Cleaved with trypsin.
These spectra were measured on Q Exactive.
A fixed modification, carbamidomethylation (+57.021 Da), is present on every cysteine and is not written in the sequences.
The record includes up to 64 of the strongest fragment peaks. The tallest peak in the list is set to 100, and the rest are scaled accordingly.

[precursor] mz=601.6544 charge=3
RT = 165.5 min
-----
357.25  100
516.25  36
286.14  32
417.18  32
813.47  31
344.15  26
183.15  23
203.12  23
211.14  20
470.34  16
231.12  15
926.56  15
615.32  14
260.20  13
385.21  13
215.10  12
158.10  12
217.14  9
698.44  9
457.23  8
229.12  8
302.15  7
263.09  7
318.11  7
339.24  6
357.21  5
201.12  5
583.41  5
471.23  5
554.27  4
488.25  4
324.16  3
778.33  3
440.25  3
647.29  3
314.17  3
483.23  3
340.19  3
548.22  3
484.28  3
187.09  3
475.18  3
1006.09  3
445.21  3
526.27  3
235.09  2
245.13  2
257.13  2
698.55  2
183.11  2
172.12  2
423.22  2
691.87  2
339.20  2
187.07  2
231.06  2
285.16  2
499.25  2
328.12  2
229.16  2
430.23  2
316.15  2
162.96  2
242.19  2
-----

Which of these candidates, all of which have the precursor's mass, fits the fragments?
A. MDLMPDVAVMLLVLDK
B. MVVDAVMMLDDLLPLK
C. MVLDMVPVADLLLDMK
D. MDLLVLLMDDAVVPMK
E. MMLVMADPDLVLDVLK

B

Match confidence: 99%
Matched peaks: {"y2": 260.20, "y3": 357.25, "y4": 470.34, "y5": 583.41, "y6": 698.44, "y7": 813.47, "y8": 926.56, "b2": 231.12, "b4": 445.21, "b5": 516.25, "b6": 615.32, "y2-H2O": 242.19, "y3-H2O": 339.24, "a2": 203.12, "a5": 488.25, "internal LP-CO": 183.15, "internal DA": 187.07, "internal LD-CO": 201.12, "internal LP": 211.14, "internal VD": 215.10, "internal ML-CO": 217.14, "internal LD": 229.12, "internal DD": 231.06, "internal MM-CO": 235.09, "internal ML": 245.13, "internal MM": 263.09, "internal VDA": 286.14, "internal AVM": 302.15, "internal VVD": 314.17, "internal LDD": 344.15, "internal VVDA": 385.21, "internal DAVM": 417.18, "internal LDDL": 457.23, "internal MLDD": 475.18}